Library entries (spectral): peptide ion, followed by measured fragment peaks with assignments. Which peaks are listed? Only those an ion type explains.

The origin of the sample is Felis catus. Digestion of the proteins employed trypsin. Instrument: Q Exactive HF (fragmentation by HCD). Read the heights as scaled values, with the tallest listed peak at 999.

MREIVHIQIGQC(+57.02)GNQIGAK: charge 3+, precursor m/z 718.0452
101.072 174 immonium Q
102.055 72 immonium E
104.053 58 immonium M
110.072 999 immonium H
129.066 47 internal GA
129.103 524 y1-18
130.087 155 y1-17
143.118 28 internal IG-28
147.113 233 y1
171.112 26 internal IG
172.072 25 internal GN
186.087 50 internal GQ
200.139 23 y2-18
201.124 86 y2-17
215.139 55 internal EI-28
218.152 95 y2
223.154 24 internal HI-28
237.134 26 internal VH
242.151 98 internal IQ
243.109 24 internal NQ
243.134 138 internal EI
251.151 37 internal HI
271.121 52 b2-17
275.172 277 y3
288.148 22 b2
383.706 688 b6^2+
388.257 130 y4
403.142 43 internal GQC(+57.02)G
417.192 46 b3
440.249 117 b7^2+
502.283 41 a4
504.278 271 b8^2+
516.311 42 y5
530.279 120 b4
601.350 158 a5
629.346 657 b5
687.378 77 y7
738.414 113 a6
766.404 442 b6
851.495 123 a7
879.485 122 b7
1007.540 45 b8
Certainty: 99%

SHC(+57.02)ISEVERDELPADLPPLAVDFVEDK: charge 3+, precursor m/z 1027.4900
147.113 423 y1
187.088 93 y3-18^2+
225.099 999 b2
262.140 170 y2
282.180 142 internal LPA
284.124 450 b5-18^2+
286.142 87 internal AVD
308.199 93 internal LPP
373.172 94 y3-18
379.234 207 internal PPLA
385.127 363 b3
593.331 284 internal PPLAVD
615.324 221 y11^2+
637.315 231 y5
671.787 216 b11^2+
728.332 191 b12^2+
752.356 205 y6
851.426 144 y7
869.888 149 b15^2+
922.447 91 y8
926.432 153 b16^2+
1023.482 91 b18^2+
1132.587 418 y10
1229.644 364 y11
1455.651 231 b12
1738.775 388 b15
Certainty: 99%

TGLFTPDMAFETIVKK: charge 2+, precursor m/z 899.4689
129.103 999 y1-18
130.086 131 y1-17
147.113 233 y1
159.076 271 b2
254.150 135 b3-18
272.161 676 b3
275.208 143 y2
344.126 108 internal PDM
391.235 45 a4
401.221 45 b4-18
415.163 175 internal PDMA
419.228 46 b4
588.413 99 y5
639.841 110 y11^2+
691.273 174 internal PDMAFE
717.457 49 y6
864.518 126 y7
935.562 55 y8
1181.623 56 y10
1278.677 638 y11
1379.724 145 y12
Certainty: 99%